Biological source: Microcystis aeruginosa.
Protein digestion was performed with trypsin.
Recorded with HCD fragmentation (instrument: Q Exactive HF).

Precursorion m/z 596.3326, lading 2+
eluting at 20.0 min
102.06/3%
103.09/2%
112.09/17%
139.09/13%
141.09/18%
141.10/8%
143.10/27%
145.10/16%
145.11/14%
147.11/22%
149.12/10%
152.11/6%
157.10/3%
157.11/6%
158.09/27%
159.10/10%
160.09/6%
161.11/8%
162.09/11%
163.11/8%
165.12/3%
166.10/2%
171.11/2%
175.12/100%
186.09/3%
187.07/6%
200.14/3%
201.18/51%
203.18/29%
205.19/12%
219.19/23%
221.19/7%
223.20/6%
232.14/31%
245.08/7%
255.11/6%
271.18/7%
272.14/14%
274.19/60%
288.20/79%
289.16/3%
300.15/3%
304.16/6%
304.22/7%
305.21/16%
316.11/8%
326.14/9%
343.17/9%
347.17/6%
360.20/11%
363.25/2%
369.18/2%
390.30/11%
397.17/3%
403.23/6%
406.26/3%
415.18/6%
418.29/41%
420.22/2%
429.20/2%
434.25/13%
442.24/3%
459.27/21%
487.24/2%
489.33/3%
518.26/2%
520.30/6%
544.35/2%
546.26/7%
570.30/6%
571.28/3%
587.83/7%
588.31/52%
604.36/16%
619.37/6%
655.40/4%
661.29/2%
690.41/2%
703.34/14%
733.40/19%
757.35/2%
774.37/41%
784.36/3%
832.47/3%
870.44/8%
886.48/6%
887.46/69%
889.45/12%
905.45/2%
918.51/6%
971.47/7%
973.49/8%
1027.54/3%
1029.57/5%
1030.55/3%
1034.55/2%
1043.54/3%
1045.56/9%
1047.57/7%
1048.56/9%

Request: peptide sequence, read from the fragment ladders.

Precursor m/z = 596.3326, charge = 2+, neutral mass = 1190.651 Da.

The y ladder begins at 19.018 (water plus a proton) and is read from the C-terminus:
y1 175.12: +156.10 = R
y2 289.16: +114.04 = N
y3 360.20: +71.04 = A
y4 459.27: +99.07 = V
y5 588.31: +129.04 = E
y6 703.34: +115.03 = D
y7 774.37: +71.03 = A
MH+ exceeds the last y ion by 417.29, corresponding to L/I with the terminal +304.21

b series, N-terminal end first, starting from the mass of a proton (1.007):
b1 418.29: +417.28 = L/I with the terminal +304.21
b2 489.33: +71.04 = A
b3 604.36: +115.03 = D
b4 733.40: +129.04 = E
b5 832.47: +99.07 = V
Gap from the last b ion to MH+ - H2O: 341.18 = a gap (residues unknown)

Assigned peptide (itraq8)-IADEVANR, theoretical mass 1190.656 Da. Telling L from I takes more than these masses.

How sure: 0.99
Fragment matches: 175.12: y1; 588.31: y5; 418.29: b1; 774.37: y7; 158.09: y1-NH3; 459.27: y4; 733.40: b4; 112.09: imm. R-NH3; 604.36: b3; 272.14: y2-NH3; 703.34: y6; 390.30: a1; 360.20: y3; 343.17: y3-NH3; 316.11: internal ADE; 587.83: parent-NH3^2; 415.18: internal ADEV; 157.11: y1-H2O; 570.30: y5-H2O; 289.16: y2; 832.47: b5; 489.33: b2; 300.15: internal EVA; 442.24: y4-NH3; 102.06: imm. E; 571.28: y5-NH3; 757.35: y7-NH3